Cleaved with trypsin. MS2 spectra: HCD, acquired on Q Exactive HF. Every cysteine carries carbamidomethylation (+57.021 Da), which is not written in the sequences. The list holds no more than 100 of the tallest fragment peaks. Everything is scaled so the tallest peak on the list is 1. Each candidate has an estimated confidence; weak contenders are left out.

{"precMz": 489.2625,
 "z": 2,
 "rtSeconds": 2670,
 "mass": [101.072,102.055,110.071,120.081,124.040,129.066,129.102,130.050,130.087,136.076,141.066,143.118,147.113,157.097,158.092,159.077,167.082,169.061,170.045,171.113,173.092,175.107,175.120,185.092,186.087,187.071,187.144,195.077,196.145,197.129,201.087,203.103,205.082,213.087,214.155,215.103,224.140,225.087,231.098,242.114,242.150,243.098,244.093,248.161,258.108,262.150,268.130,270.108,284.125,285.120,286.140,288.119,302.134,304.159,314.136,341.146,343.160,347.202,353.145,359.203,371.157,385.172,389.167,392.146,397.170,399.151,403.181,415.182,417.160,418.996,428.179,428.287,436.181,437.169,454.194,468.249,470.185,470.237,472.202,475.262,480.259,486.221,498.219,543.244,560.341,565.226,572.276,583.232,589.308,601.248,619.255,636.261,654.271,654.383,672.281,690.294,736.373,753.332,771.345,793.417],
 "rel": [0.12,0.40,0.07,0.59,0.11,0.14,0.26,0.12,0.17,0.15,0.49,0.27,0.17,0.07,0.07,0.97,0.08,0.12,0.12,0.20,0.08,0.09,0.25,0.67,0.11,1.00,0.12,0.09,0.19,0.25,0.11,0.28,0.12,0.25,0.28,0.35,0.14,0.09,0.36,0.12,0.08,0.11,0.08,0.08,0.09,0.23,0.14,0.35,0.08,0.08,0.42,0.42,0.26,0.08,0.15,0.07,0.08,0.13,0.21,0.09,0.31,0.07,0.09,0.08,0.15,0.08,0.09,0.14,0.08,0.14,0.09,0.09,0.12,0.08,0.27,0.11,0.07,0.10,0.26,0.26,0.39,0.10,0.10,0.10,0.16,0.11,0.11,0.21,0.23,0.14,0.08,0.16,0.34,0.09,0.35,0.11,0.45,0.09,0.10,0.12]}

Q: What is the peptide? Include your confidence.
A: QLFNGAATR (confidence 98%)

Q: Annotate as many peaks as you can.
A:
175.120 y1
347.202 y3
475.262 y5
589.308 y6
736.373 y7
242.150 b2
158.092 y1-17
572.276 y6-17
224.140 b2-18
101.072 a1
214.155 a2
480.259 prec-18^2+
120.081 F immonium

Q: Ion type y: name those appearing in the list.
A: y1, y3, y5, y6 and y7.

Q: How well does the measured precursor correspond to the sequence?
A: The expected m/z is 489.2618, making the error +1.4 ppm.

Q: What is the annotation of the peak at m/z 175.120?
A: m/z 175.120 is assigned as y1, that is, the last residue (R), charge 1+.

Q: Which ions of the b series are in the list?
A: b2.